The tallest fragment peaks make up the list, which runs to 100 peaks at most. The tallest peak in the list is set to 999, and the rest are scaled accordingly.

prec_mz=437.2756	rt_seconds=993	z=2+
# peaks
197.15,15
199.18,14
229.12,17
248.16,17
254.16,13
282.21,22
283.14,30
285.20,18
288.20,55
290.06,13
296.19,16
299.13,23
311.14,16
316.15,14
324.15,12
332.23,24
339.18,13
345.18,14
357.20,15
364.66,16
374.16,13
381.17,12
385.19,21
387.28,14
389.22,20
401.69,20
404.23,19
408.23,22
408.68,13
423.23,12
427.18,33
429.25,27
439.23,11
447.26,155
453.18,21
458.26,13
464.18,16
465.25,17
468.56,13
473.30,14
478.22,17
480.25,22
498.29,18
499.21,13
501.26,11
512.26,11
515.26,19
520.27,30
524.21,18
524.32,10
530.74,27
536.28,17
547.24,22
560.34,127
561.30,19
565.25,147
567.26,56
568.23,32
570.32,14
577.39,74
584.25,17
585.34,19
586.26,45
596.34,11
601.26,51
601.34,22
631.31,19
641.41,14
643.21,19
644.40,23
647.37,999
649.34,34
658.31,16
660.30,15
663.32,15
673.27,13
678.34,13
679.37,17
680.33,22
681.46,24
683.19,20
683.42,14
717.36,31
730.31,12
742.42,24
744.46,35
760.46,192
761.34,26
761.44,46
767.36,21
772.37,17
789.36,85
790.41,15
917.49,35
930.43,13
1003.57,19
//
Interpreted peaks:
| m/z | ion |
|---|---|
| 332.23 | y3 |
| 447.26 | y4 |
| 560.34 | y5 |
| 647.37 | y6 |
| 760.46 | y7 |
| 429.25 | y4-H2O |
| 199.18 | a2 |
| 229.12 | ID internal |
| 316.15 | SID internal |
Suggested sequence: IISIDGKK
Estimated confidence: 0.98
Modified residues: none
Calculated monoisotopic mass: 872.5331 Da
Explained intensity: 44%
Bonds covered: 5 of 7
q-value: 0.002
Order not shown by the fragments: G6-K8

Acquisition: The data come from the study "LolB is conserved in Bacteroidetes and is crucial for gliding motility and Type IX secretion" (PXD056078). The sample derives from Flavobacterium johnsoniae. Digest: trypsin. Acquisition instrument: timsTOF Pro.